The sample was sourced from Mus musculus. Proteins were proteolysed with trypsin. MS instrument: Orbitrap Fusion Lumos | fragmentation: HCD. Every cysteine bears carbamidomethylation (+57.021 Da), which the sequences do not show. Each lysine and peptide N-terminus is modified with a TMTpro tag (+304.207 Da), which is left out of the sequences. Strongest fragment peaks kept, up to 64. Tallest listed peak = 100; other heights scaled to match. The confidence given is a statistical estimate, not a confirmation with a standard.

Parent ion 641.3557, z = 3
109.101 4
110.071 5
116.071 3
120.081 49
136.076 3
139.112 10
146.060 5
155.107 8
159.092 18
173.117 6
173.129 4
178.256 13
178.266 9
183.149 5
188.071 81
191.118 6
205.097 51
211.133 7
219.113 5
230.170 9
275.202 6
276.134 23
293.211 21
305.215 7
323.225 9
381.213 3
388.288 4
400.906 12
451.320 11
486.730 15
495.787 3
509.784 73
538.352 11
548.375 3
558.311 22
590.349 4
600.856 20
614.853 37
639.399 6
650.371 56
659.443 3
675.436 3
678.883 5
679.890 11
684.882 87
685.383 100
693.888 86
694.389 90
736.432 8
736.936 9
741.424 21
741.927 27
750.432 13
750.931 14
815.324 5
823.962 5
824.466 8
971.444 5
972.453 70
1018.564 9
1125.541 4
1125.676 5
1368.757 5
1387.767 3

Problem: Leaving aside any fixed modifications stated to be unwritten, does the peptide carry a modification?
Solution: No modifications to list.

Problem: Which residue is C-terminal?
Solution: W, that is, tryptophan.

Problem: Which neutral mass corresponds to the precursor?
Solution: In daltons, 1921.045, from (m/z − 1.00728) × 3.

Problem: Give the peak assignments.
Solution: imm(F) (120.081) | imm(W) (159.092) | int(FA-CO) (191.118) | y1 (205.097) | int(FA) (219.113) | y2 (276.134) | intact tag (305.215) | b7^2 (509.784) | b8^2 (558.311) | b9^2 (614.853) | b10^2 (650.371) | b11-H2O^2 (684.882) | b11-H2O^2+i (685.383) | b11^2 (693.888) | b11^2+i (694.389) | b12-H2O^2 (741.424) | b12-H2O^2+i (741.927) | b12^2 (750.432) | b12^2+i (750.931) | b13^2 (823.962) | b13^2+i (824.466) | b7 (1018.564) | b11-H2O (1368.757)

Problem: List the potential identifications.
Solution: GRPTSTNPIASIFAW (prob. 99%)